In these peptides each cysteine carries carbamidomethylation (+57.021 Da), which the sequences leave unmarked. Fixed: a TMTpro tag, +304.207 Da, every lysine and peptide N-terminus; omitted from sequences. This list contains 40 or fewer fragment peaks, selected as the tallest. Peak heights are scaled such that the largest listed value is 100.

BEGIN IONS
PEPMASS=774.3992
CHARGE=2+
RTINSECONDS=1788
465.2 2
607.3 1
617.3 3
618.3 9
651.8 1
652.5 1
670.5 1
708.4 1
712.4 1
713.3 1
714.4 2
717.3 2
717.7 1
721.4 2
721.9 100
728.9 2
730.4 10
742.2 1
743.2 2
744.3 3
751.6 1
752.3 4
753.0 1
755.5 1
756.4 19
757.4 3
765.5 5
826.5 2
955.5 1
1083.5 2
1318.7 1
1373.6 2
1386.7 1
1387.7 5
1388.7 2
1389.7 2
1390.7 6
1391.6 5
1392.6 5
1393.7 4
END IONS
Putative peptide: CQETAHTVAAR, 98%
Modified residues: only the fixed ones | Calculated monoisotopic mass: 1546.7847 Da | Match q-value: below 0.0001 | Protein: Phosphoglycerate mutase family (KY5_2358c, A0A291Q780) | Protein positions: 274-284 | Species: Streptomyces formicae
Fragment assignments: 465.2: b1 | 765.5: parent-18(2+) | 826.5: y8 | 1083.5: y10 | 1373.6: b10

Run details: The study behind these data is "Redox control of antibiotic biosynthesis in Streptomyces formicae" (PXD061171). Origin (species): Streptomyces formicae. Cleavage enzyme: trypsin. Fragmentation: CID; instrument: Orbitrap Eclipse. Fragment tolerance: 0.5 m/z.